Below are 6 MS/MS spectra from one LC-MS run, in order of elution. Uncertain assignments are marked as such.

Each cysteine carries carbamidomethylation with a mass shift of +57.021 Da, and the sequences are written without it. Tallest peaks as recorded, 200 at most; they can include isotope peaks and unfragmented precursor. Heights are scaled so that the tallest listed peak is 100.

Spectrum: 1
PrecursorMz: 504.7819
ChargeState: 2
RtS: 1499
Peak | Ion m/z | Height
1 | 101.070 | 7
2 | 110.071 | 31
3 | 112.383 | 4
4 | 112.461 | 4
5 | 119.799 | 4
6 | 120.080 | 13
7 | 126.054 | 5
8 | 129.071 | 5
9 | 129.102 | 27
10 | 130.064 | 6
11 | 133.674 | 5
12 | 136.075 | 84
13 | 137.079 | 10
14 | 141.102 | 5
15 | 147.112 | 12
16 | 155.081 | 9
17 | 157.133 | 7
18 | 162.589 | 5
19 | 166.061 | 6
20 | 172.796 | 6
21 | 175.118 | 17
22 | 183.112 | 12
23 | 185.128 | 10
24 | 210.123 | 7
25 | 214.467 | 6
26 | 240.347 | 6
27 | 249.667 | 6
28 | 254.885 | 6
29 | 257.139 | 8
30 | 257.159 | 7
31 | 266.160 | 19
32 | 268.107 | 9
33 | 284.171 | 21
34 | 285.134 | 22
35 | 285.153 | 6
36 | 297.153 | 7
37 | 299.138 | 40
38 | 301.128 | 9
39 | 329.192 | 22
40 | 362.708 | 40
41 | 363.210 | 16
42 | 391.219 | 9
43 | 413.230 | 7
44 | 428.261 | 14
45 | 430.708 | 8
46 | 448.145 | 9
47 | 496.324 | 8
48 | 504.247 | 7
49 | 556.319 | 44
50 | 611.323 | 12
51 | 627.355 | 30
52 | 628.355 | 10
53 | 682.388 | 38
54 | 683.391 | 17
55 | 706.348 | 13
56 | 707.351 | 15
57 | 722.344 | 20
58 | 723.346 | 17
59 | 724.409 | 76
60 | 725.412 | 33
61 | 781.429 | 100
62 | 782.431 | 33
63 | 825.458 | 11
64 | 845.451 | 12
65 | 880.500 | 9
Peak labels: nothing assigned
Possible sequences: not identified

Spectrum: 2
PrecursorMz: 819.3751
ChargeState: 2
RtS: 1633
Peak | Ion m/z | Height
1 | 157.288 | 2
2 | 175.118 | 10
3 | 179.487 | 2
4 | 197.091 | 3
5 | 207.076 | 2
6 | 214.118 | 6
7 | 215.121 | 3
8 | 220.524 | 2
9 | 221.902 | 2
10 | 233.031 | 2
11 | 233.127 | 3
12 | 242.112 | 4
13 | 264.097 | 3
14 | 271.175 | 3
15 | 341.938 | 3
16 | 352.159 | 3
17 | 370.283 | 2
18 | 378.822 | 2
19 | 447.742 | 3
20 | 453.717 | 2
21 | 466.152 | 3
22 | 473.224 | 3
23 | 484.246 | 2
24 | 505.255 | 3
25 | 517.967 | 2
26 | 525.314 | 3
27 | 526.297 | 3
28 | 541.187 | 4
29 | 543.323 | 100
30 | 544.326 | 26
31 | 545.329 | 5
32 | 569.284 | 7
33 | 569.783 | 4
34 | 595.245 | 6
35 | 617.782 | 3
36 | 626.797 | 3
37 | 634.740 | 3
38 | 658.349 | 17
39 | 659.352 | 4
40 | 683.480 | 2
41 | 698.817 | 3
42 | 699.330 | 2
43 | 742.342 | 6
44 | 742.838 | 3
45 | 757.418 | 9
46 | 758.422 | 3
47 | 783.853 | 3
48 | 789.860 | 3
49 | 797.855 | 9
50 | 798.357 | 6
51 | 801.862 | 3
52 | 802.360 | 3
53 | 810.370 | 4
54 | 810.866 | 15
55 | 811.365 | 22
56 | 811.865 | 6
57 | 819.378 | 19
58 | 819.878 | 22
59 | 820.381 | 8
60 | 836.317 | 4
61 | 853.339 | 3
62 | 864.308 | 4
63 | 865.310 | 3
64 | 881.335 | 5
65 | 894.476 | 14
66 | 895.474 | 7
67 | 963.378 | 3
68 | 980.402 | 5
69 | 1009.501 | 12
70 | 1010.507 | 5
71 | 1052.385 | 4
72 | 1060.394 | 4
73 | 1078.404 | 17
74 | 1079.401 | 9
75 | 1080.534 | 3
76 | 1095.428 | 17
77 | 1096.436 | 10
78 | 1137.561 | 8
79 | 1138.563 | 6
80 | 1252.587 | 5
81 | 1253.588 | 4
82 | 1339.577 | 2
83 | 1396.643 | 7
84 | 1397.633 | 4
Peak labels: nothing assigned
Possible sequences: no peptide assigned

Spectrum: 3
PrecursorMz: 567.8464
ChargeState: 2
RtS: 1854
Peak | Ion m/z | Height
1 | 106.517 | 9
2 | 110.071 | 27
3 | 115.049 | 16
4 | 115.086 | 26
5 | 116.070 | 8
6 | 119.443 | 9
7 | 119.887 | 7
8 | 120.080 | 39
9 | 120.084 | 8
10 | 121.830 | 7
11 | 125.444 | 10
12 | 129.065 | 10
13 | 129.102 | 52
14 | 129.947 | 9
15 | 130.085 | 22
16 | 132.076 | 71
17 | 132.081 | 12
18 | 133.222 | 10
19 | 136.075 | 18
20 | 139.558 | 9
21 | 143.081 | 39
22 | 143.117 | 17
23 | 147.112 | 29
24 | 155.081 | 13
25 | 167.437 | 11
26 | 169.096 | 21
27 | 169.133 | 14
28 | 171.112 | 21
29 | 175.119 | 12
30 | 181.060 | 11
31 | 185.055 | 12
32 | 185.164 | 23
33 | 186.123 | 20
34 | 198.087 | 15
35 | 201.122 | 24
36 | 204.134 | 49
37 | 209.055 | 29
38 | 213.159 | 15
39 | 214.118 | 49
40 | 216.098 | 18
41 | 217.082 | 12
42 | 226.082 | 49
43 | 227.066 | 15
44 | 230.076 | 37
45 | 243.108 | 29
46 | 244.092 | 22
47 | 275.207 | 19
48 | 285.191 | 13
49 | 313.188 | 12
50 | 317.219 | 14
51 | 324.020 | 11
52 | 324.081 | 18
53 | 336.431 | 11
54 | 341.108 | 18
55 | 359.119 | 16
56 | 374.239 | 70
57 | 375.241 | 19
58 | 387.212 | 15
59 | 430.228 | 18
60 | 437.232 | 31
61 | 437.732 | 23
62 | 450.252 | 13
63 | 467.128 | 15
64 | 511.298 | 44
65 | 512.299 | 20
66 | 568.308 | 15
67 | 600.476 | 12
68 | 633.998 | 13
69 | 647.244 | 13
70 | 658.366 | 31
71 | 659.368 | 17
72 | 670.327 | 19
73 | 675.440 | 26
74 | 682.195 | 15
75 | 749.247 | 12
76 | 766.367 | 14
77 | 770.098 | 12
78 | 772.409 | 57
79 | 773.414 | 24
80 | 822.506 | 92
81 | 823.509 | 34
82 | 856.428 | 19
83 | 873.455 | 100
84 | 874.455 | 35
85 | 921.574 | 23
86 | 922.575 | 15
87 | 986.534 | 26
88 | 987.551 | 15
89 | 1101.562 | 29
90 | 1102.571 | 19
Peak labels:
147.11  y1 +K
275.21  y2 +K
675.44  y6
822.51  y7 +F
921.57  y8 +V
143.08  b2 +AA
214.12  b3 +A
313.19  b4 +V
129.10  y1-H2O
130.09  y1-NH3
115.09  a2
186.12  a3
285.19  a4
120.08  imm F
823.51  y7 M+1
922.58  y8 M+1
Possible sequences: {"AAAVFSSIIKK": 0.90}
Intensity explained: 25%; Backbone bonds with an ion: 6 of 10; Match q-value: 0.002; Protein match: Assimilatory nitrate reductase (NADH) beta subunit / assimilatory nitrate reductase (NADH) alpha subunit apoprotein (Fjoh_4633, A5FAY2); Position in protein: 87-97; Taxon: Flavobacterium johnsoniae
Looks chimeric with: NQDNEDITNFHGLGK, charge 3, m/z 567.93; its peaks: y2 204.13, b2 243.11, y3 317.22, y4 374.24, y5 511.30, y6 658.37, y7 772.41, y8 873.46, y9 986.53, y10 1101.56

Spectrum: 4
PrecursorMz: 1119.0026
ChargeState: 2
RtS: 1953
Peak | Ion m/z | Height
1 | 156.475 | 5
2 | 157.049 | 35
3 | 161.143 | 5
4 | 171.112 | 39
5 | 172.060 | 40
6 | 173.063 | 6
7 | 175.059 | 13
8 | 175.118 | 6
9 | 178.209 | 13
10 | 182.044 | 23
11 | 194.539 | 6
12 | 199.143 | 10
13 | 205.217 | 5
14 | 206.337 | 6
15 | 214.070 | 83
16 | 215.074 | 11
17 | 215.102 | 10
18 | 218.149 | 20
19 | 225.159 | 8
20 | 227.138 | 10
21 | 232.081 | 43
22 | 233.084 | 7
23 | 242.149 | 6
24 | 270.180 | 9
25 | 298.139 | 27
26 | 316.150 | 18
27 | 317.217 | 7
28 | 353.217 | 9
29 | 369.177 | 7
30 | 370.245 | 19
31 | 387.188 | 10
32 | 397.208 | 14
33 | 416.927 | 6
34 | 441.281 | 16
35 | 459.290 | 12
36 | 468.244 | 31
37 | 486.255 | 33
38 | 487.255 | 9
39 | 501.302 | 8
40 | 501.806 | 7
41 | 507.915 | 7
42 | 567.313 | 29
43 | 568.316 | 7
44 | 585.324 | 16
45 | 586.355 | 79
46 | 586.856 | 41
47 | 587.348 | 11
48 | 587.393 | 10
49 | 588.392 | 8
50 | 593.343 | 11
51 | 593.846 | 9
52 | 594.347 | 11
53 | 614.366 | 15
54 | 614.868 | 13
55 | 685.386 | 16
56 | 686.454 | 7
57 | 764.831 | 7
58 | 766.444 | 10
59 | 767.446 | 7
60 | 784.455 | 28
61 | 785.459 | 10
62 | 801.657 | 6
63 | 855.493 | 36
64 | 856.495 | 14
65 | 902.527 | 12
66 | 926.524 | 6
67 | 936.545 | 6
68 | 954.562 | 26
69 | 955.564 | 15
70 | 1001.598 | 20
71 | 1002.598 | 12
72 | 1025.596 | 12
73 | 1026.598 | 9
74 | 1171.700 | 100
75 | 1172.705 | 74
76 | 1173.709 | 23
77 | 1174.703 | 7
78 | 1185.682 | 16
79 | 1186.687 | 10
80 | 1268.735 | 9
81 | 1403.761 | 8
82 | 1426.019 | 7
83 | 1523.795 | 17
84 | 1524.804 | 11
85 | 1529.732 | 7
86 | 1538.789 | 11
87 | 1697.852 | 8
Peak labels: nothing assigned
Possible sequences: none found

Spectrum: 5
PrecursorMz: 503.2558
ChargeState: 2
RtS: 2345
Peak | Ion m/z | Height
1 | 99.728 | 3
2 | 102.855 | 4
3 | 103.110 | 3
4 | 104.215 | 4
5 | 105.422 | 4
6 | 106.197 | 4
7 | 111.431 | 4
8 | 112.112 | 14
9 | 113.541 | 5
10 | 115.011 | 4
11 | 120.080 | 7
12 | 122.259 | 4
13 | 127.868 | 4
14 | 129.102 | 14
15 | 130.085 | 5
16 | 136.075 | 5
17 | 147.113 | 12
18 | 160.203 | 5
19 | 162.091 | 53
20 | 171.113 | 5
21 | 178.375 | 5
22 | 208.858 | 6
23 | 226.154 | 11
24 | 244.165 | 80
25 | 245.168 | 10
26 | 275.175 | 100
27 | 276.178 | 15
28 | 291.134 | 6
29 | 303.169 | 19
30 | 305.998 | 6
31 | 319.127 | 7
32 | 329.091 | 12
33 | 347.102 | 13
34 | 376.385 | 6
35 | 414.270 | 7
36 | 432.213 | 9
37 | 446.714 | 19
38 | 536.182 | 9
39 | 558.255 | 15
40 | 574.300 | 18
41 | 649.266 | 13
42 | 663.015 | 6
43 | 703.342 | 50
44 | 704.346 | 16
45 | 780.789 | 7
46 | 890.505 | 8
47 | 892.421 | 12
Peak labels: nothing assigned
Possible sequences: none found

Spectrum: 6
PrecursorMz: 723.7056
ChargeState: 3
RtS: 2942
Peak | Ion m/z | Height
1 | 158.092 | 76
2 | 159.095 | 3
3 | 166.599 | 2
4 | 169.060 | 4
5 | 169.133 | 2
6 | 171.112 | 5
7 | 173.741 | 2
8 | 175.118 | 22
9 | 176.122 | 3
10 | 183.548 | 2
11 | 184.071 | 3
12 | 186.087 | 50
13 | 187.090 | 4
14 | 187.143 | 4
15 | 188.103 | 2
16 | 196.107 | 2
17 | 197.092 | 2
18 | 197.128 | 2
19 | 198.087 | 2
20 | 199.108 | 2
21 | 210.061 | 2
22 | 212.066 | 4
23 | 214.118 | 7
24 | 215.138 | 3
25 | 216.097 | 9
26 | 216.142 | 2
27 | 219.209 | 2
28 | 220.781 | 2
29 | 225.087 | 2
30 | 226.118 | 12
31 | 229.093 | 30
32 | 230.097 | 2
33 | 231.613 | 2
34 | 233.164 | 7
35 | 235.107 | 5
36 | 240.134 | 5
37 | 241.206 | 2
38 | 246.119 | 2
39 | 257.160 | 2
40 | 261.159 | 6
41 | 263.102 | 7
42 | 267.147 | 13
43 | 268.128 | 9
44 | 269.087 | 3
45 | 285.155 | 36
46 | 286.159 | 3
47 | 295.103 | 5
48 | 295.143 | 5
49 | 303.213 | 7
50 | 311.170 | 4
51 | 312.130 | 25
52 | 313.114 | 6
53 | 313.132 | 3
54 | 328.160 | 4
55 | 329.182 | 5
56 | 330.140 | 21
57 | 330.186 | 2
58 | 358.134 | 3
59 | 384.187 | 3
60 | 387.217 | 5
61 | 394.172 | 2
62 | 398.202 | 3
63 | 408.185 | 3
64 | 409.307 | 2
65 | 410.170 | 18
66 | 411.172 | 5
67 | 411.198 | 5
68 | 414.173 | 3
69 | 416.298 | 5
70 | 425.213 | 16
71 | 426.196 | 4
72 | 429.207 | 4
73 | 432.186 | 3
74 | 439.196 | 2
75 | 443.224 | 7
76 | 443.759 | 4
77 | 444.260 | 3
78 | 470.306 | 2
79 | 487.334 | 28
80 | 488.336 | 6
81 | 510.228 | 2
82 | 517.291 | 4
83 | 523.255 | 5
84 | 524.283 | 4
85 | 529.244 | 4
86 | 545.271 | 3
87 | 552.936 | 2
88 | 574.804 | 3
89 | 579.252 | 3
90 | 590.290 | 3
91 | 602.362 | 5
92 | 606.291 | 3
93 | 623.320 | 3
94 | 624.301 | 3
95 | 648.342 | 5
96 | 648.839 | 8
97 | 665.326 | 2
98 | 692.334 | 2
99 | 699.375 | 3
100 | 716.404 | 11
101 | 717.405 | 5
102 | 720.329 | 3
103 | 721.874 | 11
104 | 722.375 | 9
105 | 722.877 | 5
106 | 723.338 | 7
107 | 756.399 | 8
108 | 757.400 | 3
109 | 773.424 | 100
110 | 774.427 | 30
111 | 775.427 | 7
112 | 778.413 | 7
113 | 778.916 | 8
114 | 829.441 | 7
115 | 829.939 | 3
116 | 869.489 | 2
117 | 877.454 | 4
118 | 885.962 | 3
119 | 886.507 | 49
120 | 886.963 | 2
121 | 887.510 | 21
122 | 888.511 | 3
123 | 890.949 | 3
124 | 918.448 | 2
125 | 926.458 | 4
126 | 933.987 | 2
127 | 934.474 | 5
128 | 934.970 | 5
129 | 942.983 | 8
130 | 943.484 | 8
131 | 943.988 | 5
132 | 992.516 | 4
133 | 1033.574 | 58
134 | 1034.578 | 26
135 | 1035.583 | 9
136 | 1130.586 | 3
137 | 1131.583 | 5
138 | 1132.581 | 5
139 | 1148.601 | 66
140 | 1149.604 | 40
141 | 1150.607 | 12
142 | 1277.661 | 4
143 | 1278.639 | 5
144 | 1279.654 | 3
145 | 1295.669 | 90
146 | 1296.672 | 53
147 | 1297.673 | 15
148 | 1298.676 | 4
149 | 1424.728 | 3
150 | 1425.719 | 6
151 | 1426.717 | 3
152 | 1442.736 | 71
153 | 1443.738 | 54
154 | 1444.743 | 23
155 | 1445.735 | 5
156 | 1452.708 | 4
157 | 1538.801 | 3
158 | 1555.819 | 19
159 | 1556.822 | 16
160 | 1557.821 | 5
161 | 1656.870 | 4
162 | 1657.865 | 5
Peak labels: nothing assigned
Possible sequences: unassigned

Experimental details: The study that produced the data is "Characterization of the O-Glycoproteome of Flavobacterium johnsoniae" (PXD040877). Sample from Flavobacterium johnsoniae UW101. Recorded for this sample: strain: UW101; extract: SDS-PAGE gel bands, trypsin digest. Proteins were proteolysed with trypsin. Spectra were acquired on Orbitrap Fusion Lumos.